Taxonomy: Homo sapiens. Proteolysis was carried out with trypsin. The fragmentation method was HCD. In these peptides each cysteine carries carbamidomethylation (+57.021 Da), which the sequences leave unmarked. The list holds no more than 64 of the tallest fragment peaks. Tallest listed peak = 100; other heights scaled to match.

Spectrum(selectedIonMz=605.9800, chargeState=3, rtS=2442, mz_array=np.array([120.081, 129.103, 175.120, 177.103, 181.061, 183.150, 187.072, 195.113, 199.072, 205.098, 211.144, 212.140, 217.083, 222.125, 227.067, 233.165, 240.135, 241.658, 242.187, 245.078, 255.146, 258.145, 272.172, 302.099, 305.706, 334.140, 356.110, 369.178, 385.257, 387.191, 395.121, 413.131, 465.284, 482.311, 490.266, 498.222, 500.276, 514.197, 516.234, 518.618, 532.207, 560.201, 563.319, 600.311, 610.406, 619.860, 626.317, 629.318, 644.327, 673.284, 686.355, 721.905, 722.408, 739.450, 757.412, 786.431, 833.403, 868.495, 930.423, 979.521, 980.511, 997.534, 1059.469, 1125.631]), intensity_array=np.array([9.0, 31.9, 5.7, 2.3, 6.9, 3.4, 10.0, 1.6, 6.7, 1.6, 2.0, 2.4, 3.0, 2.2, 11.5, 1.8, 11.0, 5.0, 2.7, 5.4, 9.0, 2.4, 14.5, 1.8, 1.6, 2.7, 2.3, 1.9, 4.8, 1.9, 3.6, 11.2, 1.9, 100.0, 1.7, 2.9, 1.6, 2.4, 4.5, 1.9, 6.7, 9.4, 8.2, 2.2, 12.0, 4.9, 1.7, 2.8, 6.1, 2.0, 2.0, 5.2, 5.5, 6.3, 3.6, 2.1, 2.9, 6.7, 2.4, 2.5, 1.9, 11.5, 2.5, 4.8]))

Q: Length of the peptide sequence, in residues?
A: 15 amino acid residues.

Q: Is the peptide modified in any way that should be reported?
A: Nope.

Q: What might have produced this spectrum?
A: EDEGFIKEEEKPLPR
Confidence: 99%

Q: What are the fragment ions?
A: {"imm F": 120.081, "y1": 175.120, "int GF-CO": 177.103, "int PL-CO": 183.150, "int EG": 187.072, "int GF": 205.098, "int PL": 211.144, "a2": 217.083, "b2-H2O": 227.067, "int KE-H2O": 240.135, "y4 2+": 241.658, "int IK": 242.187, "b2": 245.078, "y2-NH3": 255.146, "int KE": 258.145, "y2": 272.172, "int DEG": 302.099, "y5 2+": 305.706, "int EGF": 334.140, "b3-H2O": 356.110, "int KEE-H2O": 369.178, "y3": 385.257, "int KEE": 387.191, "b4-H2O": 413.131, "y4-NH3": 465.284, "y4": 482.311, "y8-H2O 2+": 490.266, "int IKEE": 500.276, "int KEEE": 516.234, "b5-H2O": 560.201, "y9 2+": 563.319, "y5": 610.406, "y10 2+": 619.860, "b6-H2O": 673.284, "y12 2+": 721.905, "y12 2+ M+1": 722.408, "y6": 739.450, "y13 2+": 786.431, "y7": 868.495, "b8-H2O": 930.423, "y8-H2O": 979.521, "y8-NH3": 980.511, "y8": 997.534, "b9-H2O": 1059.469, "y9": 1125.631}